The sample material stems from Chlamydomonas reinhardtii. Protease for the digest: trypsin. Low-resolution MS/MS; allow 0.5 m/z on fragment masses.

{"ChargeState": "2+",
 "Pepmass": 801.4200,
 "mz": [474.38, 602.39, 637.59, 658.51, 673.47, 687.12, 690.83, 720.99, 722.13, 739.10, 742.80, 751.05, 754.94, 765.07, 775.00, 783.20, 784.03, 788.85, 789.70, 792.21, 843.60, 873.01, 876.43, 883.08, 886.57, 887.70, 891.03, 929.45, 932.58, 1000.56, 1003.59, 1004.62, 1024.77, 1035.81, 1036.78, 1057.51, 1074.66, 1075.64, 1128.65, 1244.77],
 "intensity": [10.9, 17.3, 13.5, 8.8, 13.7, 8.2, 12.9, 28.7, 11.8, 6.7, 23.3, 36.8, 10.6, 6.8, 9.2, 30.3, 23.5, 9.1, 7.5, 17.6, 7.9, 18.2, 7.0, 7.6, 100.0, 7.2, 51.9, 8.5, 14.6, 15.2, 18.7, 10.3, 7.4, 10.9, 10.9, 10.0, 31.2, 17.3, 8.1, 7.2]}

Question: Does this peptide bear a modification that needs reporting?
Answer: No, none.

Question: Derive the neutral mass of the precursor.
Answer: That works out to 1600.825 Da: (m/z − 1.00728) × 2.

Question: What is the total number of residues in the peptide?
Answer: Its length is 17 residues.

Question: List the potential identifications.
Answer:
1) SAAQGIAAMQAGASVIR: firm, 99%

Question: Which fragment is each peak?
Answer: 474.38 y4; 602.39 y6; 673.47 y7; 932.58 y9; 1003.59 y10; 1074.66 y11; 1244.77 y13; 687.12 y14++; 929.45 b10; 1000.56 b11; 1057.51 b12; 1128.65 b13; 1004.62 y10 isotope; 1075.64 y11 isotope

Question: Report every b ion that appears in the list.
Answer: b10, b11, b12 and b13.

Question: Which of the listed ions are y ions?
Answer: y4, y6, y7, y9, y10, y11, y13 and y14.

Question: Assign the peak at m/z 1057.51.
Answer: m/z 1057.51: b12, the first 12 residues (SAAQGIAAMQAG), charge 1+.

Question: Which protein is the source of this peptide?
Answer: Uncharacterized protein (CHLRE_14g630847v5, A8IUU3), residues 212 to 228.